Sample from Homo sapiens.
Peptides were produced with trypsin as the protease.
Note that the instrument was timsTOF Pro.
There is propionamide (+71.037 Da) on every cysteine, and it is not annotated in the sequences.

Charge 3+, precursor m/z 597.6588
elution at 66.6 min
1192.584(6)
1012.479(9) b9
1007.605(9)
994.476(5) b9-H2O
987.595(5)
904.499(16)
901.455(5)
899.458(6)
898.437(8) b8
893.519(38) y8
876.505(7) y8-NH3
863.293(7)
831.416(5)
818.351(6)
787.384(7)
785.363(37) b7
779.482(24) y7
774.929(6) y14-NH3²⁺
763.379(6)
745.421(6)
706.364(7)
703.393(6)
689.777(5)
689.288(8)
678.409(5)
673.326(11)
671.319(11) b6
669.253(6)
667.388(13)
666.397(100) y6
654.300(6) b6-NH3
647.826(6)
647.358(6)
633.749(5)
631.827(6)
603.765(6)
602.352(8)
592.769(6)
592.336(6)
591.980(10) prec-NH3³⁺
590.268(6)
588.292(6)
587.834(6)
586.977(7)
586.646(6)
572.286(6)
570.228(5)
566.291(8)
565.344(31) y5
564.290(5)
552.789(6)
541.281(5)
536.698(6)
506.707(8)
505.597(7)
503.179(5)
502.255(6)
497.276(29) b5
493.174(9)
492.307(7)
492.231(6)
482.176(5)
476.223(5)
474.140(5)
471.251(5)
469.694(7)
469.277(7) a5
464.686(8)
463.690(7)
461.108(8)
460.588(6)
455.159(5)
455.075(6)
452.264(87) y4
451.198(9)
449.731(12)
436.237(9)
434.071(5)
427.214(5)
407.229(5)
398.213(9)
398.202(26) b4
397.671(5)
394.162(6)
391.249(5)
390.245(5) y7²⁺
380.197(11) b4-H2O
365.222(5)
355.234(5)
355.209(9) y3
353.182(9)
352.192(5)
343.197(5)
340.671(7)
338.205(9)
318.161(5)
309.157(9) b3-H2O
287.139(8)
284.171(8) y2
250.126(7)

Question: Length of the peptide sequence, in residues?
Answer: A total of 16 residues.

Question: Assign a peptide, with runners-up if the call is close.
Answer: PQTAVCNLNITLPAHK (almost certain)

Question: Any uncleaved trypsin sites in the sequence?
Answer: The peptide contains none.